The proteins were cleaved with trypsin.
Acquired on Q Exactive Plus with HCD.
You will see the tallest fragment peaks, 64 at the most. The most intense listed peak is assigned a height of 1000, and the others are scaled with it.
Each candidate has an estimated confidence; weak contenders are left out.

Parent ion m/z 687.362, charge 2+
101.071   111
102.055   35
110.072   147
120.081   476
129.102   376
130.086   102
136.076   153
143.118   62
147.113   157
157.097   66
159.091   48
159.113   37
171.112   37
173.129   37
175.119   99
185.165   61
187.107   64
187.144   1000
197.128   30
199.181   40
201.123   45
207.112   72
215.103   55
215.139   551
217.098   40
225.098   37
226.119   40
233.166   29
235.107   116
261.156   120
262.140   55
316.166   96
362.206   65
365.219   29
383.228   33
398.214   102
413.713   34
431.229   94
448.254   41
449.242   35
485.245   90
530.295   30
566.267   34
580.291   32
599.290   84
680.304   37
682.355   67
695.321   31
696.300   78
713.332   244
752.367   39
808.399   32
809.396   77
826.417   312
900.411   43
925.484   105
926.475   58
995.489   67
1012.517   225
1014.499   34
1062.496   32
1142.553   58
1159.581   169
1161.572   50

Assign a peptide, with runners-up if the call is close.
TLFSVINNSHNK (prob. 0.99)

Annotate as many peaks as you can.
mz,ion
147.113,y1 +K
261.156,y2 +N
398.214,y3 +H
485.245,y4 +S
599.290,y5 +N
713.332,y6 +N
826.417,y7 +I
413.713,y7++
925.484,y8 +V
1012.517,y9 +S
1159.581,y10 +F
580.291,y10++
215.139,b2 +TL
362.206,b3 +F
449.242,b4 +S
129.102,y1-H2O
130.086,y1-NH3
695.321,y6-H2O
696.300,y6-NH3
808.399,y7-H2O
809.396,y7-NH3
995.489,y9-NH3
1142.553,y10-NH3
197.128,b2-H2O
431.229,b4-H2O
530.295,b5-H2O
187.144,a2
159.113,internal-SV-CO
187.107,internal-SV
207.112,internal-FS-CO
217.098,internal-FS-H2O
225.098,internal-SH
235.107,internal-FS
110.072,imm H
120.081,imm F

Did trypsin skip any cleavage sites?
Missed sites: 0.

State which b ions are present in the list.
b2, b3 and b4.